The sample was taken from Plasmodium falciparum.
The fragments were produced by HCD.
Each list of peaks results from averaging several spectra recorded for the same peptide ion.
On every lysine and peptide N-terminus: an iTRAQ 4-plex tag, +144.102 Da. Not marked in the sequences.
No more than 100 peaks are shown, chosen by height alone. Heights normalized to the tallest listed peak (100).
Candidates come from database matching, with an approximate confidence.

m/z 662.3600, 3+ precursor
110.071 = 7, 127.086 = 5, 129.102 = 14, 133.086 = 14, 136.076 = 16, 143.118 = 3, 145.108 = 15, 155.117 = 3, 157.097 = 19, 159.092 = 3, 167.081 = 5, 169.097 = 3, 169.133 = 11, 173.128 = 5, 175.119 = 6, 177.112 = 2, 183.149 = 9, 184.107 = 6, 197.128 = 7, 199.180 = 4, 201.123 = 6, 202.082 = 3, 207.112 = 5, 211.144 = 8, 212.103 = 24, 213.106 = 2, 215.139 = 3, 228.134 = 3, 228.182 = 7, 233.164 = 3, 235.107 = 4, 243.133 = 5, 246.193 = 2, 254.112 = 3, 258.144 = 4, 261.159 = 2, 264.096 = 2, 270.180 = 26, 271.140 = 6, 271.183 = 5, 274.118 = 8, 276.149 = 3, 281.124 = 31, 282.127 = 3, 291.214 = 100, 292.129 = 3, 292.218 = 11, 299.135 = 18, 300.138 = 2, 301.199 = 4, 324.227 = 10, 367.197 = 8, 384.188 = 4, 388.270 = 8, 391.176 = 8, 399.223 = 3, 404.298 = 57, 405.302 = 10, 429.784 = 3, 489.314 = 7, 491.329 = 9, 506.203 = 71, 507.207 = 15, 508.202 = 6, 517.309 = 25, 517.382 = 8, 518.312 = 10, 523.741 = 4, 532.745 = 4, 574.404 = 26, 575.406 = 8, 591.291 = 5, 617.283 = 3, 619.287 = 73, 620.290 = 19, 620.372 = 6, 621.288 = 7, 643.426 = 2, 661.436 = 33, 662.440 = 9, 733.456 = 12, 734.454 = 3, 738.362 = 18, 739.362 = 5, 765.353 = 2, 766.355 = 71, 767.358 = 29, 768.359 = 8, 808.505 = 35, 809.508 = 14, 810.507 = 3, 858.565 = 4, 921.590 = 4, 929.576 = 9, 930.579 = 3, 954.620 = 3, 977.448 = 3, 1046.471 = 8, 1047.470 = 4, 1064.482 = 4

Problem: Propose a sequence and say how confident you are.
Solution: MDDLFPNSIFSGLLK (99%)

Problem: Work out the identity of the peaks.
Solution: 291.214 [y1]; 619.287 [b4]; 766.355 [b5]; 506.203 [b3]; 404.298 [y2]; 808.505 [y6]; 281.124 [internal PNS-18]; 767.358 [b5 iso1]; 574.404 [y4]; 212.103 [internal PN]; 620.290 [b4 iso1]; 738.362 [a5]; 299.135 [internal PNS]; 507.207 [b3 iso1]; 145.108 [whole tag]; 809.508 [y6 iso1]; 292.218 [y1 iso1]; 405.302 [y2 iso1]; 517.382 [y3]; 391.176 [b2]; 768.359 [b5 iso2]; 1046.471 [b8-18]; 575.406 [y4 iso1]; 274.118 [internal FSG-18]; 621.288 [b4 iso2]; 184.107 [internal PN-28]; 201.123 [internal SI]; 508.202 [b3 iso2]; 739.362 [a5 iso1]; 591.291 [a4]; 173.128 [internal SI-28]; 207.112 [internal FS-28]; 1064.482 [b8]; 258.144 [internal SGL]; 1047.470 [b8-18 iso1]; 235.107 [internal FS]; 921.590 [y7]; 233.164 [internal LF-28]; 282.127 [internal PNS-18 iso1]; 202.082 [internal NS]; 292.129 [internal FSG]; 276.149 [b1]; 810.507 [y6 iso2]; 977.448 [b7]; 643.426 [y5-18]; 213.106 [internal PN iso1]; 261.159 [internal LF]; 300.138 [internal PNS iso1]

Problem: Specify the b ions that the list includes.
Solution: b1, b2, b3, b4, b5, b7 and b8.

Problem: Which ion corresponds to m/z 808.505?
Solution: The signal at m/z 808.505 is annotated y6: the last 6 residues (FSGLLK), charge 1+.

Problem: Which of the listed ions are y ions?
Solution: y1, y2, y3, y4, y6 and y7.